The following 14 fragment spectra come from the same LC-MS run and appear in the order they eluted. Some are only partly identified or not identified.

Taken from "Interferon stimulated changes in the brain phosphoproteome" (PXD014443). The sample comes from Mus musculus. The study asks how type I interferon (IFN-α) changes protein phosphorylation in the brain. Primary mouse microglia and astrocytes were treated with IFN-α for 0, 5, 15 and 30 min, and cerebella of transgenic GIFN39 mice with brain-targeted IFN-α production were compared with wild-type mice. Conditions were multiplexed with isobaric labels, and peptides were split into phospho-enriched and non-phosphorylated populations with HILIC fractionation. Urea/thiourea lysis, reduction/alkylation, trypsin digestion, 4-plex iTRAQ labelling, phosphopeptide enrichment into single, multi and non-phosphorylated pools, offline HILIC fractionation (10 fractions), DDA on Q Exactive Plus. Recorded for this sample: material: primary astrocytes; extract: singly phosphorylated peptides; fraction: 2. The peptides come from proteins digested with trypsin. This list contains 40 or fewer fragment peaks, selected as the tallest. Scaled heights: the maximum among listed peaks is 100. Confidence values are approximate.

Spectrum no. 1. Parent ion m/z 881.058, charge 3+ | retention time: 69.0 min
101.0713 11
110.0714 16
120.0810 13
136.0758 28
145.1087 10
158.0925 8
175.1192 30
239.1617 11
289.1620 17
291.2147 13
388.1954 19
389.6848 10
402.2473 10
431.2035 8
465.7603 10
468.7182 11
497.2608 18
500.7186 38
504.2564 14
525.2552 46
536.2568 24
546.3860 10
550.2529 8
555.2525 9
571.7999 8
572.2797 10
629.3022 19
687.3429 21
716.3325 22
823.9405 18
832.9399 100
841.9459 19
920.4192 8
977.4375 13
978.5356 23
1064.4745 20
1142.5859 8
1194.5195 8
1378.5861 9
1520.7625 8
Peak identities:
175.12,y1
289.16,y2
572.28,y5
629.30,y6
716.33,y7
920.42,y9
977.44,y10
1064.47,y11
388.20,b2
525.26,b3
500.72,b8^2
550.25,b9^2
158.09,y1-NH3
555.25,y5-NH3
389.68,b6-H2O^2
497.26,a3
101.07,imm. Q
110.07,imm. H
120.08,imm. F
136.08,imm. Y
145.11,intact tag
What it could be:
  [iTRAQ4plex]-QDHPSSM[Oxidation]GVYGQESGGFSGPGENR as its M+1 isotope	0.99
Bond coverage: 12 of 23; From protein: RNA-binding protein EWS (Ewsr1, Q61545); Taxon: Mus musculus; Order not fixed by the main ion series: Q1-D2, P4-G8, Y10-E13, G16-F17, P20-E22

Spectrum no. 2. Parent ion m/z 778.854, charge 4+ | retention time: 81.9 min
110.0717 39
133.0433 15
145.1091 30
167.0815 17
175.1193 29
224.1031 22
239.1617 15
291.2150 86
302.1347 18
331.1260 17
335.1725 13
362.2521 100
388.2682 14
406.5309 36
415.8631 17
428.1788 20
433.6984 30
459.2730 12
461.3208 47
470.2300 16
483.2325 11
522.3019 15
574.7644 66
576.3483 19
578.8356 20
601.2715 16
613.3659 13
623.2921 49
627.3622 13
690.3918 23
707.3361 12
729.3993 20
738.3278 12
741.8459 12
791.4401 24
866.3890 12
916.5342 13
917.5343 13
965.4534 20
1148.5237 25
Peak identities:
291.22,y1
362.25,y2
461.32,y3
576.35,y4
690.39,y5
791.44,y6
470.23,b3
601.27,b4
738.33,b5
866.39,b6
433.70,b6^2
965.45,b7
483.23,b7^2
1148.52,b10-H3PO4
574.76,b10-H3PO4^2
623.29,b11-H3PO4^2
707.34,b13-H3PO4^2
331.13,internal TND
110.07,imm. H
133.04,imm. C(cam)
145.11,intact tag
What it could be:
  [iTRAQ4plex]-GMHMHQVGGS[Phospho]PPASSTSSC[Carbamidomethyl]SLTNDVAK[iTRAQ4plex] as its M+1 isotope	0.99
Bond coverage: 11 of 26; From protein: Regulatory-associated protein of mTOR (Rptor, Q8K4Q0); Taxon: Mus musculus; Order not fixed by the main ion series: G1-H3, G8-L21

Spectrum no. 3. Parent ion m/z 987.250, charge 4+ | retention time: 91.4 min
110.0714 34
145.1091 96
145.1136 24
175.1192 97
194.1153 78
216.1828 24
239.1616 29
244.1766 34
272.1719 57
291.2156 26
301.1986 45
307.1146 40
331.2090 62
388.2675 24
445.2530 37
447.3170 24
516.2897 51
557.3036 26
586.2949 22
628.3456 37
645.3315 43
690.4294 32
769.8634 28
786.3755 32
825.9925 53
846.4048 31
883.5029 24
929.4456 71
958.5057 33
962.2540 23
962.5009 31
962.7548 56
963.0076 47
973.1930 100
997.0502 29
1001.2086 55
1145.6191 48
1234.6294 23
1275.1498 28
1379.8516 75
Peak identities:
175.12,y1
557.30,y5
1379.85,y11
690.43,y11^2
825.99,y13^2
883.50,y14^2
1145.62,y19^2
973.19,y23^3
244.18,b1
331.21,b2
445.25,b3
516.29,b4
645.33,b5
846.40,b7
929.45,b8-H3PO4
216.18,a1
962.25,precursor-H3PO4^4
628.35,internal PK[iTRAQ4plex]EE
145.11,intact tag
962.50,precursor-H3PO4^4 iso1
962.75,precursor-H3PO4^4 iso2
963.01,precursor-H3PO4^4 iso3
What it could be:
  [iTRAQ4plex]-VSNAESNT[Phospho]PK[iTRAQ4plex]EEPSNPEDRDPQVLLK[iTRAQ4plex]PEGVR as its M+2 isotope	0.75
  [iTRAQ4plex]-VSNAES[Phospho]NTPK[iTRAQ4plex]EEPSNPEDRDPQVLLK[iTRAQ4plex]PEGVR as its M+2 isotope	0.10
From protein: Fibroblast growth factor receptor substrate 2 (Frs2, Q8C180); Taxon: Mus musculus

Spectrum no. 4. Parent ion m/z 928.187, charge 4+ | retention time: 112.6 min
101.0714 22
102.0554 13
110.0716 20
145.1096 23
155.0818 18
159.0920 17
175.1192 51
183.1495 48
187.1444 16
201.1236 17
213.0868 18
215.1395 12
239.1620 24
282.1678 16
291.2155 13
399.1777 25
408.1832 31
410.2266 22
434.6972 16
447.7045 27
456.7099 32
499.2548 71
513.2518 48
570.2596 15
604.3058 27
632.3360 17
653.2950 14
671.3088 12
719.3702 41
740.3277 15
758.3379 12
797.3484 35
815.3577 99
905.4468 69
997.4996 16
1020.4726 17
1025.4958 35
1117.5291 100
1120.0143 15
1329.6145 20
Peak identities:
175.12,y1
632.34,y5
719.37,y6
905.45,y7
1020.47,y8
1117.53,y9
1329.61,y11
282.17,b1
410.23,b2
570.26,b3
671.31,b4
758.34,b5
815.36,b6
408.18,b6^2
456.71,b7^2
1025.50,b8
513.25,b8^2
653.30,b10^2
740.33,b5-H2O
797.35,b6-H2O
399.18,b6-H2O^2
447.70,b7-H2O^2
604.31,b10-H3PO4^2
997.50,a8
155.08,internal GP
213.09,internal PD
101.07,imm. Q
102.06,imm. E
110.07,imm. H
159.09,imm. W
145.11,intact tag
What it could be:
  [iTRAQ4plex]-HQC[Carbamidomethyl]TSGPIVT[Phospho]LQGNDK[iTRAQ4plex]STSPDPDWSSQLER as its M+1 isotope	0.45
  [iTRAQ4plex]-HQC[Carbamidomethyl]TSGPIVTLQGNDK[iTRAQ4plex]STS[Phospho]PDPDWSSQLER as its M+1 isotope	0.30
  [iTRAQ4plex]-HQC[Carbamidomethyl]TSGPIVTLQGNDK[iTRAQ4plex]S[Phospho]TSPDPDWSSQLER as its M+1 isotope	0.10
  [iTRAQ4plex]-HQC[Carbamidomethyl]TSGPIVT[Phospho]LQGN[Deamidated]DK[iTRAQ4plex]STSPDPDWSSQLER	0.05
From protein: Synaptopodin-2 (Synpo2, Q91YE8); Taxon: Mus musculus

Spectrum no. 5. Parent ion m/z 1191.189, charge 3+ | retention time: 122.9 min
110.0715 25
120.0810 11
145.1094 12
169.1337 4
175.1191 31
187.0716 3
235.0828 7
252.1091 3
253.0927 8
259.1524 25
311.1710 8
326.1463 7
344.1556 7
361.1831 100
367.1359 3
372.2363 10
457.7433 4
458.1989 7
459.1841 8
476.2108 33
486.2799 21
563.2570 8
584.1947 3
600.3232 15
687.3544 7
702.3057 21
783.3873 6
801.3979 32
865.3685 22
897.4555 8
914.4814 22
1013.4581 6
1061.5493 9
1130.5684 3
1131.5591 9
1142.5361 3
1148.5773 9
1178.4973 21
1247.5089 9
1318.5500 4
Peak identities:
175.12,y1
361.18,y3
476.21,y4
702.31,y6
865.37,y7
1178.50,y10
259.15,b1
372.24,b2
486.28,b3
600.32,b4
687.35,b5
801.40,b6
914.48,b7
1061.55,b8
1148.58,b9
344.16,y3-NH3
458.20,y4-H2O
459.18,y4-NH3
1247.51,y11-H2O
1318.55,y12-H2O
783.39,b6-H2O
897.46,b7-NH3
1130.57,b9-H2O
1131.56,b9-NH3
187.07,internal GE
252.11,internal NH
253.09,internal HD
311.17,internal PVN
367.14,internal NHD
563.26,internal PVNHD
110.07,imm. H
120.08,imm. F
145.11,intact tag
What it could be:
  [iTRAQ4plex]-NLNNSNLFSPVNHDS[Phospho]EDLASPSEYPEN[Deamidated]GER as its M+1 isotope	0.90
Bond coverage: 15 of 29; From protein: Nuclear pore complex protein Nup98-Nup96 (Nup98, Q6PFD9); Taxon: Mus musculus; Order not fixed by the main ion series: P10-S20, P21-E23, P25-E26, G28-E29

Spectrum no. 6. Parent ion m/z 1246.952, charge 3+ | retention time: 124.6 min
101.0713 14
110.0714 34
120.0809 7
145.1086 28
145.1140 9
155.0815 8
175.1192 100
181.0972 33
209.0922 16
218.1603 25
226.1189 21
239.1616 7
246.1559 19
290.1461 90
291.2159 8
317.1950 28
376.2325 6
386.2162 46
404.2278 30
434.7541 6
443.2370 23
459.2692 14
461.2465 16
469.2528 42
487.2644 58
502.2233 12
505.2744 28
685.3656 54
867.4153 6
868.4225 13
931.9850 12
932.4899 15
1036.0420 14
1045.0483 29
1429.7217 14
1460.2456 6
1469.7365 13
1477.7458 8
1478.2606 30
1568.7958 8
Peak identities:
175.12,y1
290.15,y2
502.22,y4
386.22,y6^2
932.49,y17^2
1045.05,y19^2
1429.72,y27^2
1478.26,y28^2
246.16,b1
317.20,b2
404.23,b3
505.27,b4
1036.04,y19-H2O^2
1469.74,y28-NH3^2
487.26,b4-H2O
685.37,b6-H3PO4
218.16,a1
376.23,a3
226.12,internal PQ
101.07,imm. Q
145.11,intact tag
What it could be:
  [iTRAQ4plex]-TASTPT[Phospho]PPQTGGSLEPQPN[Deamidated]GESPQVAVIIRPDDR as its M+1 isotope	0.65
  [iTRAQ4plex]-TASTPT[Phospho]PPQTGGSLEPQPNGESPQVAVIIRPDDR as its M+2 isotope	0.15
  [iTRAQ4plex]-TASTPT[Phospho]PPQTGGSLEPQ[Deamidated]PNGESPQVAVIIRPDDR as its M+1 isotope	0.05
  [iTRAQ4plex]-TASTPT[Phospho]PPQTGGSLEPQPNGESPQ[Deamidated]VAVIIRPDDR as its M+1 isotope	0.05
From protein: Eukaryotic translation initiation factor 4 gamma 1 (Eif4g1, Q6NZJ6); Taxon: Mus musculus

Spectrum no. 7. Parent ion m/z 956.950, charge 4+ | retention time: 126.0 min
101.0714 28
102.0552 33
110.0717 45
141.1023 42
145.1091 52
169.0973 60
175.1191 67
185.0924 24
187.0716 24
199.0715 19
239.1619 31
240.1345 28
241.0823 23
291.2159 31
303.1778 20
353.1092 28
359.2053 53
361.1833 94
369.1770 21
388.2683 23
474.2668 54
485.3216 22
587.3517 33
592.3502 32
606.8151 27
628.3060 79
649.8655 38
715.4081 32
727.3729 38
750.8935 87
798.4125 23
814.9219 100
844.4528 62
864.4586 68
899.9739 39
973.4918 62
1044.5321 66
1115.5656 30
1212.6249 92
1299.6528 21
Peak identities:
175.12,y1
361.18,y3
474.27,y4
587.35,y5
715.41,y6
844.45,y7
973.49,y8
1044.53,y9
1115.57,y10
1212.62,y11
606.82,y11^2
1299.65,y12
359.21,b2
628.31,b5
727.37,b6
798.41,b7
592.35,b9^2
649.87,b10^2
750.89,b12^2
814.92,b13^2
864.46,b14^2
899.97,b15^2
141.10,internal PA-CO
169.10,internal PA
185.09,internal SP
187.07,internal GE
240.13,internal PAA
369.18,internal GPDV
101.07,imm. Q
102.06,imm. E
145.11,intact tag
What it could be:
  [iTRAQ4plex]-VDGPDVALK[iTRAQ4plex]DSDQVAQS[Phospho]DGEESPAAEEQLLGER as its M+2 isotope	0.70
  [iTRAQ4plex]-VDGPDVALK[iTRAQ4plex]DSDQVAQSDGEES[Phospho]PAAEEQLLGER as its M+2 isotope	0.25
From protein: Protein transport protein Sec31A (Sec31a, Q3UPL0); Taxon: Mus musculus

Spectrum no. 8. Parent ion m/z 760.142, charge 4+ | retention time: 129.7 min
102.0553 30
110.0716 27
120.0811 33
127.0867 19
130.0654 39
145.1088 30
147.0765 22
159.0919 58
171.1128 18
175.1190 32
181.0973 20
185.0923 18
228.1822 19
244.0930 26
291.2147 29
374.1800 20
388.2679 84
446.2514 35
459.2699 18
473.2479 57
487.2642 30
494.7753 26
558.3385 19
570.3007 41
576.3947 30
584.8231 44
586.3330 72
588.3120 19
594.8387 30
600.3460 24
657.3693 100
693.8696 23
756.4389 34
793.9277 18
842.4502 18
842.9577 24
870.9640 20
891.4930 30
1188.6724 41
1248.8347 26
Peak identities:
175.12,y1
1188.67,y9
594.84,y9^2
473.25,b3
586.33,b4
657.37,b5
756.44,b6
693.87,y11-H3PO4^2
793.93,y13-H3PO4^2
842.45,y14-H3PO4^2
870.96,y15-H3PO4^2
558.34,a4
102.06,imm. E
145.11,intact tag
842.96,y14-H3PO4^2 iso1
What it could be:
  [iTRAQ4plex]-AEQLAVNGASLGPSIS[Phospho]EPDLTSVK[iTRAQ4plex]ER as its M+1 isotope	0.80
  [iTRAQ4plex]-AEQLAVNGASLGPS[Phospho]ISEPDLTSVK[iTRAQ4plex]ER as its M+1 isotope	0.05
From protein: Tyrosine-protein phosphatase non-receptor type 14 (Ptpn14, Q62130); Taxon: Mus musculus

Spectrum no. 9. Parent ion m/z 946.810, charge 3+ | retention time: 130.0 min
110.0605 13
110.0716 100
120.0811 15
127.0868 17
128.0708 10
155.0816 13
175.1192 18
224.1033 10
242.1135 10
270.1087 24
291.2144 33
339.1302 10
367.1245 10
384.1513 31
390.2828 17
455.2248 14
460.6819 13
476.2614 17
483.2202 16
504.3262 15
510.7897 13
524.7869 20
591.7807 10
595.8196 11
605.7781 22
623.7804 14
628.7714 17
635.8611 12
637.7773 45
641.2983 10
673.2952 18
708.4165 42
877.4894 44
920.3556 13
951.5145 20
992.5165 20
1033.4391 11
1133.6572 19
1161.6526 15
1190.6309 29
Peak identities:
175.12,y1
877.49,y7
951.51,b8-H3PO4
476.26,b8-H3PO4^2
524.79,b9-H3PO4^2
1161.65,b10-H3PO4
110.07,imm. H
120.08,imm. F
What it could be:
  [iTRAQ4plex]-GRPEQLGS[Phospho]PLHSSYLNSVFQLQR as its M+1 isotope	0.50

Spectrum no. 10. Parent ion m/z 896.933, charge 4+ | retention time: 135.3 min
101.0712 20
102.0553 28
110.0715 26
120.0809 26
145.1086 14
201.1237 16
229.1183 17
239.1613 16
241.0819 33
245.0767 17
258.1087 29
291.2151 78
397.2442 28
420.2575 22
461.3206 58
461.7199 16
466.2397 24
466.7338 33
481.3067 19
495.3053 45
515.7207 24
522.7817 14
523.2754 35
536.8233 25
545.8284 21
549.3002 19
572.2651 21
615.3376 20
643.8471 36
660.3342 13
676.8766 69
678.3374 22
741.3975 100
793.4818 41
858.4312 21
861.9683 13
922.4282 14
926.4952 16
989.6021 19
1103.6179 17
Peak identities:
291.22,y1
420.26,y2
549.30,y3
678.34,y4
922.43,y6
461.72,y6^2
793.48,b4
397.24,b4^2
989.60,b6
495.31,b6^2
545.83,b7^2
676.88,b9^2
741.40,b10^2
861.97,b12^2
926.50,b13^2
660.33,y4-H2O
858.43,y6-CH4SO
536.82,b7-H2O^2
201.12,internal VT
229.12,internal EV
245.08,internal DE
258.11,internal QE
101.07,imm. Q
102.06,imm. E
120.08,imm. F
145.11,intact tag
What it could be:
  [iTRAQ4plex]-FK[iTRAQ4plex]TQPVTFDEIQEVEEEGVS[Phospho]PM[Oxidation]EEEK[iTRAQ4plex] as its M+2 isotope	0.90
Bond coverage: 12 of 25; Order not fixed by the main ion series: F1-Q4, P5-V6, F8-D9, I11-Q12, V14-S20, P21-M22

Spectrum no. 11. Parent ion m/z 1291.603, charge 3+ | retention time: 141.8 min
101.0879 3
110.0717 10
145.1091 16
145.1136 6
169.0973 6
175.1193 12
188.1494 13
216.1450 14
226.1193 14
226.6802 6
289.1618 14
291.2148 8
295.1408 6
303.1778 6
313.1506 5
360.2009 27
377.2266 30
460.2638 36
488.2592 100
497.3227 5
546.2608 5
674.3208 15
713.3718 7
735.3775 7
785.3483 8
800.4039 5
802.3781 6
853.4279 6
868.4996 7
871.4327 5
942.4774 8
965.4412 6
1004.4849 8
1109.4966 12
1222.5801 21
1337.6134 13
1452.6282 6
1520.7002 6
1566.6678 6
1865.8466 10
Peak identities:
175.12,y1
289.16,y2
546.26,y4
674.32,y6
802.38,y7
965.44,y8
1109.50,y10
1222.58,y11
1337.61,y12
1452.63,y13
1566.67,y14
1865.85,y16
216.15,b1
303.18,b2
360.20,b3
488.26,b4
713.37,b6
800.40,b7
871.43,b8
942.48,b9
785.35,y7-NH3
853.43,b8-H2O
188.15,a1
460.26,a4
226.12,internal QP
295.14,internal PQS-H2O
313.15,internal PQS
145.11,intact tag
What it could be:
  [iTRAQ4plex]-ASGQPQSAAASGDK[iTRAQ4plex]AFEDWLNDDLGSYQGAQENR as its M+1 isotope	0.98
Bond coverage: 20 of 33; From protein: ADP-ribosylation factor GTPase-activating protein 1 (Arfgap1, Q9EPJ9); Taxon: Mus musculus; Order not fixed by the main ion series: P5-Q6, A10-D18, W19-L20, G25-S26, G29-A30, Q31-E32

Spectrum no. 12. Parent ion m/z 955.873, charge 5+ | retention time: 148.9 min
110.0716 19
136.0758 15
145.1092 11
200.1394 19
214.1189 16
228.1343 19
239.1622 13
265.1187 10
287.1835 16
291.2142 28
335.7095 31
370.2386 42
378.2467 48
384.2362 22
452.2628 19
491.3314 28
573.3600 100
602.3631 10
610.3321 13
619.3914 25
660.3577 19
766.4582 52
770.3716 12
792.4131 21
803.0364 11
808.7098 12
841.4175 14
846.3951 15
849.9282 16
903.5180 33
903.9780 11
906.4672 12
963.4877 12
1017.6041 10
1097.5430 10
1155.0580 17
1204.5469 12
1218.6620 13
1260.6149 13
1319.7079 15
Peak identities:
291.21,y1
378.25,y2
491.33,y3
619.39,y4
766.46,y5
903.52,y6
452.26,y6^2
1218.66,y9
1319.71,y10
660.36,y10^2
792.41,y12^2
849.93,y13^2
906.47,y14^2
963.49,y15^2
803.04,b17^3
602.36,y4-NH3
841.42,y13-NH3^2
573.36,b3-H3PO4
287.18,b3-H3PO4^2
335.71,b4-H3PO4^2
384.24,b5-H3PO4^2
610.33,b9-H3PO4^2
903.98,b13-H3PO4^2
1097.54,b16-H3PO4^2
1155.06,b17-H3PO4^2
200.14,internal NL-CO
214.12,internal VN
228.13,internal NL
265.12,internal TY
110.07,imm. H
136.08,imm. Y
145.11,intact tag
What it could be:
  [iTRAQ4plex]-SK[iTRAQ4plex]S[Phospho]PPPPEEEAK[iTRAQ4plex]DEEEDQTLVNLDTYTSDLHFQISK[iTRAQ4plex] as its M+2 isotope	0.85
  [iTRAQ4plex]-S[Phospho]K[iTRAQ4plex]SPPPPEEEAK[iTRAQ4plex]DEEEDQTLVNLDTYTSDLHFQISK[iTRAQ4plex] as its M+2 isotope	0.10
Bond coverage: 13 of 35; From protein: Heterogeneous nuclear ribonucleoprotein U-like protein 2 (Hnrnpul2, Q00PI9); Taxon: Mus musculus; Order not fixed by the main ion series: S1-D17, Q18-V21, T25-Y26, S28-L30

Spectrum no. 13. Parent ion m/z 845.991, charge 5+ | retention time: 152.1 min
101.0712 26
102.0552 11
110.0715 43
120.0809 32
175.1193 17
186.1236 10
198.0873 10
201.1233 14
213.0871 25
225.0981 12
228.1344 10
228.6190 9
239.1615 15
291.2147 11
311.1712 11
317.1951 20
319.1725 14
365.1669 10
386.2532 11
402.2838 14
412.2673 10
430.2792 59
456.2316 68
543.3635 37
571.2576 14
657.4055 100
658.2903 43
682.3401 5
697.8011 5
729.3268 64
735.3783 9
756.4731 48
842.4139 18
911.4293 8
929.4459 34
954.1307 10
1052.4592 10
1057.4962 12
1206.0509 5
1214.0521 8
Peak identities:
175.12,y1
319.17,y3
456.23,y4
228.62,y4^2
571.26,y5
658.29,y6
729.33,y7
365.17,y7^2
842.41,y8
929.45,y9
1057.50,y10
317.20,b2
430.28,b3
543.36,b4
657.41,b5
756.47,b6
911.43,y9-H2O
1214.05,y23-H3PO4^2
412.27,b3-H2O
402.28,a3
201.12,internal SI
213.09,internal PD
225.10,internal HS
228.13,internal LN
311.17,internal NVP
101.07,imm. Q
102.06,imm. E
110.07,imm. H
What it could be:
  [iTRAQ4plex]-ATLLNVPDLS[Phospho]DSIHSANASERDDIS[Phospho]EIQSLASDHSGR as its M+1 isotope	0.15
  [iTRAQ4plex]-ATLLNVPDLS[Phospho]DSIHSANAS[Phospho]ERDDISEIQSLASDHSGR as its M+1 isotope	0.10
  [iTRAQ4plex]-ATLLNVPDLS[Phospho]DSIHS[Phospho]ANASERDDISEIQSLASDHSGR as its M+1 isotope	0.10
  [iTRAQ4plex]-ATLLNVPDLSDS[Phospho]IHSANASERDDIS[Phospho]EIQSLASDHSGR as its M+1 isotope	0.10

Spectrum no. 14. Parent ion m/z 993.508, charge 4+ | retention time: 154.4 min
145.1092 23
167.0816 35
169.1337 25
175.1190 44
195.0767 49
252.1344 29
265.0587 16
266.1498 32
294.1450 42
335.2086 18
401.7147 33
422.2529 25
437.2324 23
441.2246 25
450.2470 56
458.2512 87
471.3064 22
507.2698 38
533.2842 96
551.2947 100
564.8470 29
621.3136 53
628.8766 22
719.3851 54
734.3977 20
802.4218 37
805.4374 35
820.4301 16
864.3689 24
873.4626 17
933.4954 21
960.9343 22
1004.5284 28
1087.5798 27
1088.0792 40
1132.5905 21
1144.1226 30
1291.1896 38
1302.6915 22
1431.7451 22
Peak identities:
175.12,y1
458.25,y3
621.31,y4
734.40,y5
805.44,y6
933.50,y7
1004.53,y8
1132.59,y9
1302.69,y11
1431.75,y12
1087.58,y18^2
1144.12,y19^2
450.25,b3
551.29,b4
719.39,b6
820.43,b7
441.22,y3-NH3
533.28,b4-H2O
802.42,b7-H2O
873.46,b8-H2O
422.25,a3
265.06,internal S[Phospho]P
145.11,intact tag
1088.08,y18^2 iso1
What it could be:
  [iTRAQ4plex]-SAFTPATATGSS[Phospho]PSPVLGQGEK[iTRAQ4plex]VEGLQAQALYPWR as its M+1 isotope	0.30
  [iTRAQ4plex]-SAFTPATATGSSPS[Phospho]PVLGQGEK[iTRAQ4plex]VEGLQAQALYPWR as its M+1 isotope	0.20
  [iTRAQ4plex]-SAFTPAT[Phospho]ATGSSPSPVLGQGEK[iTRAQ4plex]VEGLQAQALYPWR as its M+1 isotope	0.15
  [iTRAQ4plex]-SAFTPATAT[Phospho]GSSPSPVLGQGEK[iTRAQ4plex]VEGLQAQALYPWR as its M+1 isotope	0.15